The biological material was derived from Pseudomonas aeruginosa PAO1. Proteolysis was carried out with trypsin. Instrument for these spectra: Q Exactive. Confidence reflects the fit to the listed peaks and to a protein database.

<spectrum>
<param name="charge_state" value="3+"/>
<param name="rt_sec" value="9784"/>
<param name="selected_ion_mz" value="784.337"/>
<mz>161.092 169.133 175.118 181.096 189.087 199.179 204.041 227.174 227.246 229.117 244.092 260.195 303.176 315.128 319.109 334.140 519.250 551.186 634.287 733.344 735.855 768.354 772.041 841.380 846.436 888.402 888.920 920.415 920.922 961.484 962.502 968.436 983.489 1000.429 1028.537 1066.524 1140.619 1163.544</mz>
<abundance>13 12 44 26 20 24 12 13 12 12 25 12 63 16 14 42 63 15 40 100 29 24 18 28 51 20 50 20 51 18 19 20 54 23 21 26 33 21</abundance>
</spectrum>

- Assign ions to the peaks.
  161.092 a_2 | 175.118 y_1 | 189.087 b_2 | 303.176 y_2 | 334.140 b_3-H2O | 519.250 y_4 | 551.186 b_5-H2O | 733.344 y_6 | 841.380 y_14++ | 846.436 y_7 | 920.415 y_16++ | 968.436 y_17-CH4SO++ | 983.489 y_8 | 1000.429 y_17++ | 1066.524 y_9-CH4SO

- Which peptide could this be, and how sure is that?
  STYC(+57.02)GTFGAEFM(+15.99)HIVDSEQR (prob. 0.99)